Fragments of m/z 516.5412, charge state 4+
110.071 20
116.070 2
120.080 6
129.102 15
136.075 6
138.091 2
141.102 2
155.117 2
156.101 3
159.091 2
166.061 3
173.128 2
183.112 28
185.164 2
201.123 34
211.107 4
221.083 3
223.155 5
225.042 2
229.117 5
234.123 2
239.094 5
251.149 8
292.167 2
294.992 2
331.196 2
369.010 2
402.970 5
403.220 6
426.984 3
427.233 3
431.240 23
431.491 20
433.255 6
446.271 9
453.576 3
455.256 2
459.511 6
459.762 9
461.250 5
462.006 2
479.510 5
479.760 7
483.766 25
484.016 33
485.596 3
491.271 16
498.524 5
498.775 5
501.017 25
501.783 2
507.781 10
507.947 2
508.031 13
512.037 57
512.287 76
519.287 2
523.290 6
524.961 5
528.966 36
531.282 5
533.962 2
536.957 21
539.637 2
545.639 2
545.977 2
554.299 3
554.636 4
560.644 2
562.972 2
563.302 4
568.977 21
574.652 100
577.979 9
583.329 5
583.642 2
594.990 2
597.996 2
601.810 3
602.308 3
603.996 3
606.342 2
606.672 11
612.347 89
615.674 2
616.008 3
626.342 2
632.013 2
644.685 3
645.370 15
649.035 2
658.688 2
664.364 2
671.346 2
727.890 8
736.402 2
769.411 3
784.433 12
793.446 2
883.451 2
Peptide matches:
  EVLHLLRYRNWHARSL: 99%
Chemical formula: C94H147N31O22; Precursor error: +1.0 ppm; Protein: Calsyntenin-1 (CLSTN1, O94985); Position in protein: 770-785; Precursor neutral mass: 2062.136 Da; Residues the ladder does not order: Y8-R9, A13-R14
Labelled peaks: 110.071 = immonium H, 136.075 = immonium Y, 159.091 = immonium W, 201.123 = a2, 211.107 = b2-H2O, 223.155 = int LH-CO, 229.117 = b2, 251.149 = int LH, 292.167 = y5++, 431.240 = y13++++, 431.491 = y13++++ 13C, 433.255 = int LRY, 446.271 = y4, 453.576 = y10+++, 459.511 = y14++++, 459.762 = y14++++ 13C, 461.250 = b4-H2O, 491.271 = y11+++, 512.037 = precursor-H2O++++, 512.287 = precursor-NH3++++, 528.966 = y12+++, 574.652 = y13+++, 583.329 = y5, 601.810 = y9++, 602.308 = y9++ 13C, 612.347 = y14+++, 615.674 = b14+++, 616.008 = b14+++ 13C, 644.685 = b15+++, 645.370 = y15+++, 671.346 = y10-NH3++, 727.890 = y11-NH3++, 736.402 = y11++, 769.411 = y6, 784.433 = y12-NH3++, 883.451 = y7

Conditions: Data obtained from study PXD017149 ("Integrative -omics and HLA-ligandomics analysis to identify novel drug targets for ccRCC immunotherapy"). Taxonomy: Homo sapiens. No protease digestion was performed before the peptides were measured. Recorded with HCD fragmentation (instrument: LTQ Orbitrap).